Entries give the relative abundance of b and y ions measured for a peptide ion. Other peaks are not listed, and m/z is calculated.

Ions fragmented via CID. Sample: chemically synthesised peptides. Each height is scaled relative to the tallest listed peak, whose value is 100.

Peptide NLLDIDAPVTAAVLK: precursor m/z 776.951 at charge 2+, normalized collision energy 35
228.134 = 4 "b2"
260.197 = 7 "y2"
341.218 = 17 "b3"
351.231 = 1 "y7 2+"
359.265 = 4 "y3"
430.302 = 6 "y4"
435.276 = 1 "y9 2+"
456.245 = 28 "b4"
501.340 = 4 "y5"
549.332 = 2 "y11 2+"
569.329 = 32 "b5"
602.387 = 9 "y6"
663.387 = 22 "y13 2+"
684.356 = 23 "b6"
701.456 = 3 "y7"
719.929 = 3 "y14 2+"
755.393 = 28 "b7"
798.508 = 65 "y8"
852.446 = 1 "b8"
869.545 = 35 "y9"
951.515 = 6 "b9"
984.572 = 100 "y10"
1052.562 = 3 "b10"
1097.656 = 31 "y11"
1123.599 = 5 "b11"
1194.636 = 7 "b12"
1212.683 = 54 "y12"
1293.705 = 15 "b13"
1325.767 = 19 "y13"
1406.789 = 7 "b14"
1438.852 = 1 "y14"

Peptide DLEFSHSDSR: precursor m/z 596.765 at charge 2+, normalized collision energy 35
175.119 = 1 "y1"
229.118 = 10 "b2"
262.151 = 79 "y2"
301.138 = 2 "y5 2+"
344.654 = 1 "y6 2+"
358.161 = 9 "b3"
377.178 = 3 "y3"
418.188 = 11 "y7 2+"
464.210 = 13 "y4"
466.193 = 1 "b8 2+"
482.710 = 13 "y8 2+"
505.229 = 3 "b4"
509.709 = 1 "b9 2+"
539.252 = 15 "y9 2+"
601.269 = 1 "y5"
688.301 = 31 "y6"
729.320 = 5 "b6"
816.352 = 6 "b7"
835.369 = 28 "y7"
931.379 = 100 "b8"
964.412 = 10 "y8"
1018.411 = 1 "b9"
1077.496 = 1 "y9"

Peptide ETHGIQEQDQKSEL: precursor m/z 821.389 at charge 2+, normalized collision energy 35
261.145 = 1 "y2"
348.177 = 4 "y3"
368.156 = 4 "b3"
398.185 = 3 "b7 2+"
424.211 = 1 "y7 2+"
425.178 = 7 "b4"
462.215 = 1 "b8 2+"
476.271 = 10 "y4"
538.262 = 11 "b5"
604.330 = 33 "y5"
609.304 = 3 "y10 2+"
647.805 = 8 "b11 2+"
666.321 = 10 "b6"
691.321 = 25 "b12 2+"
706.344 = 79 "y12 2+"
719.357 = 16 "y6"
755.842 = 100 "b13 2+"
795.363 = 15 "b7"
847.416 = 6 "y7"
923.422 = 14 "b8"
976.458 = 14 "y8"
1038.449 = 32 "b9"
1104.517 = 14 "y9"
1166.507 = 19 "b10"
1217.601 = 4 "y10"
1274.622 = 20 "y11"
1294.602 = 9 "b11"
1411.681 = 3 "y12"
1510.677 = 1 "b13"

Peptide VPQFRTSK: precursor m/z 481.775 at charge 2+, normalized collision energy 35
147.113 = 1 "y1"
197.128 = 2 "b2"
234.145 = 1 "y2"
246.150 = 1 "y4 2+"
319.685 = 1 "y5 2+"
325.187 = 1 "b3"
335.193 = 1 "y3"
383.714 = 6 "y6 2+"
408.722 = 1 "b7 2+"
432.240 = 100 "y7 2+"
491.294 = 2 "y4"
628.357 = 1 "b5"
638.362 = 7 "y5"
729.404 = 1 "b6"
766.421 = 12 "y6"
816.436 = 2 "b7"
863.473 = 2 "y7"

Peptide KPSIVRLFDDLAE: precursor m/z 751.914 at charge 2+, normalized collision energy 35
219.098 = 1 "y2"
226.155 = 3 "b2"
313.187 = 1 "b3"
332.182 = 2 "y3"
341.224 = 1 "b6 2+"
426.271 = 2 "b4"
447.209 = 2 "y4"
471.300 = 1 "b8 2+"
489.748 = 1 "y8 2+"
525.340 = 2 "b5"
528.814 = 7 "b9 2+"
539.282 = 1 "y9 2+"
562.235 = 2 "y5"
586.327 = 35 "b10 2+"
639.340 = 1 "y11 2+"
642.869 = 41 "b11 2+"
678.388 = 100 "b12 2+"
681.441 = 4 "b6"
687.867 = 10 "y12 2+"
709.304 = 2 "y6"
794.525 = 3 "b7"
822.388 = 1 "y7"
941.593 = 7 "b8"
978.489 = 4 "y8"
1056.620 = 8 "b9"
1077.557 = 8 "y9"
1171.647 = 6 "b10"
1190.642 = 4 "y10"
1277.674 = 15 "y11"
1284.731 = 3 "b11"
1355.768 = 2 "b12"
1374.726 = 13 "y12"

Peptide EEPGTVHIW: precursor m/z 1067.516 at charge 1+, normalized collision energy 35
318.181 = 1 "y2"
455.240 = 25 "y3"
514.214 = 1 "b5"
554.309 = 4 "y4"
613.283 = 2 "b6"
655.356 = 1 "y5"
712.378 = 1 "y6"
750.342 = 25 "b7"
809.430 = 100 "y7"
863.426 = 87 "b8"
938.473 = 5 "y8"

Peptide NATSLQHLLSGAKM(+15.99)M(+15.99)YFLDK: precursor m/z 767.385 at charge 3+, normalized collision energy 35
262.140 = 9 "y2"
287.135 = 8 "b3"
343.181 = 1 "y5 2+"
374.167 = 5 "b4"
375.224 = 12 "y3"
376.688 = 6 "b7 2+"
433.230 = 3 "b8 2+"
487.251 = 9 "b5"
490.217 = 4 "y7 2+"
522.292 = 21 "y4"
533.288 = 1 "b10 2+"
554.264 = 13 "y8 2+"
561.799 = 7 "b11 2+"
589.783 = 5 "y9 2+"
597.317 = 4 "b12 2+"
615.310 = 4 "b6"
618.294 = 19 "y10 2+"
661.810 = 17 "y11 2+"
685.356 = 25 "y5"
718.352 = 37 "y12 2+"
734.882 = 69 "b14 2+"
752.369 = 25 "b7"
774.894 = 7 "y13 2+"
832.391 = 13 "y6"
843.423 = 67 "y14 2+"
865.453 = 17 "b8"
889.932 = 9 "b16 2+"
963.994 = 100 "y16 2+"
978.537 = 21 "b9"
979.426 = 27 "y7"
1065.569 = 7 "b10"
1107.521 = 6 "y8"
1122.590 = 11 "b11"
1178.558 = 5 "y9"
1193.627 = 22 "b12"
1235.580 = 9 "y10"
1321.722 = 1 "b13"
1322.612 = 9 "y11"
1435.696 = 1 "y12"
1548.780 = 1 "y13"

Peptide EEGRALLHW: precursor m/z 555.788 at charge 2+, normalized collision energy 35
205.097 = 8 "y1"
259.092 = 1 "b2"
272.130 = 1 "b5 2+"
316.114 = 1 "b3"
320.184 = 1 "y5 2+"
328.672 = 1 "b6 2+"
342.156 = 21 "y2"
385.214 = 1 "b7 2+"
398.235 = 2 "y6 2+"
426.746 = 22 "y7 2+"
453.743 = 100 "b8 2+"
455.240 = 6 "y3"
472.215 = 6 "b4"
491.267 = 13 "y8 2+"
543.252 = 3 "b5"
568.324 = 1 "y4"
639.361 = 2 "y5"
656.336 = 8 "b6"
769.420 = 49 "b7"
795.462 = 1 "y6"
852.484 = 3 "y7"
906.479 = 17 "b8"
981.526 = 1 "y8"

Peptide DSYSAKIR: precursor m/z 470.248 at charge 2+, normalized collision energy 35
175.119 = 15 "y1"
203.066 = 5 "b2"
244.171 = 1 "y4 2+"
288.203 = 27 "y2"
366.130 = 3 "b3"
369.219 = 74 "y6 2+"
383.193 = 1 "b7 2+"
412.735 = 100 "y7 2+"
416.298 = 26 "y3"
453.162 = 8 "b4"
487.335 = 41 "y4"
524.199 = 3 "b5"
574.367 = 99 "y5"
652.294 = 1 "b6"
737.430 = 25 "y6"
765.378 = 7 "b7"
824.462 = 1 "y7"

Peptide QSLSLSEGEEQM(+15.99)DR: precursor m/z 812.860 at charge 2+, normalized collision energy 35
290.146 = 3 "y2"
329.182 = 4 "b3"
416.214 = 2 "b4"
437.181 = 8 "y3"
440.677 = 1 "y7 2+"
505.198 = 1 "y8 2+"
529.298 = 3 "b5"
565.240 = 25 "y4"
605.256 = 5 "y10 2+"
616.330 = 2 "b6"
648.772 = 11 "y11 2+"
694.282 = 32 "y5"
705.314 = 11 "y12 2+"
745.373 = 5 "b7"
748.830 = 3 "y13 2+"
802.394 = 1 "b8"
823.325 = 9 "y6"
880.346 = 75 "y7"
931.437 = 5 "b9"
1009.389 = 36 "y8"
1060.479 = 7 "b10"
1096.421 = 100 "y9"
1188.538 = 4 "b11"
1209.505 = 15 "y10"
1296.537 = 18 "y11"
1335.573 = 2 "b12"
1409.621 = 6 "y12"
1450.600 = 3 "b13"
1496.653 = 1 "y13"

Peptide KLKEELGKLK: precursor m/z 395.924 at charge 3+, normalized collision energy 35
147.113 = 5 "y1"
223.160 = 1 "y4 2+"
242.186 = 11 "b2"
250.166 = 2 "b4 2+"
260.197 = 4 "y2"
279.702 = 13 "y5 2+"
314.687 = 7 "b5 2+"
344.224 = 16 "y6 2+"
370.281 = 6 "b3"
371.229 = 15 "b6 2+"
388.292 = 5 "y3"
399.740 = 2 "b7 2+"
408.745 = 2 "y7 2+"
445.313 = 33 "y4"
463.787 = 23 "b8 2+"
472.792 = 21 "y8 2+"
499.324 = 4 "b4"
520.329 = 57 "b9 2+"
529.334 = 100 "y9 2+"
558.397 = 10 "y5"
628.366 = 5 "b5"
687.440 = 1 "y6"
741.451 = 1 "b6"
798.472 = 2 "b7"
816.483 = 3 "y7"

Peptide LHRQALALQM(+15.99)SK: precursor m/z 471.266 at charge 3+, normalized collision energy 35
147.113 = 5 "y1"
204.129 = 1 "b3 2+"
234.145 = 9 "y2"
251.150 = 11 "b2"
255.123 = 1 "y4 2+"
268.159 = 4 "b4 2+"
303.677 = 29 "b5 2+"
311.665 = 7 "y5 2+"
347.184 = 15 "y6 2+"
360.219 = 58 "b6 2+"
381.180 = 8 "y3"
395.738 = 68 "b7 2+"
403.726 = 7 "y7 2+"
407.251 = 17 "b3"
439.244 = 13 "y8 2+"
452.280 = 100 "b8 2+"
503.273 = 1 "y9 2+"
509.239 = 14 "y4"
516.309 = 8 "b9 2+"
535.310 = 2 "b4"
581.324 = 85 "y10 2+"
606.347 = 16 "b5"
622.323 = 25 "y5"
633.343 = 8 "b11 2+"
649.854 = 17 "y11 2+"
693.360 = 42 "y6"
719.431 = 6 "b6"
790.468 = 6 "b7"
806.444 = 6 "y7"
877.481 = 1 "y8"
903.552 = 2 "b8"
1031.611 = 1 "b9"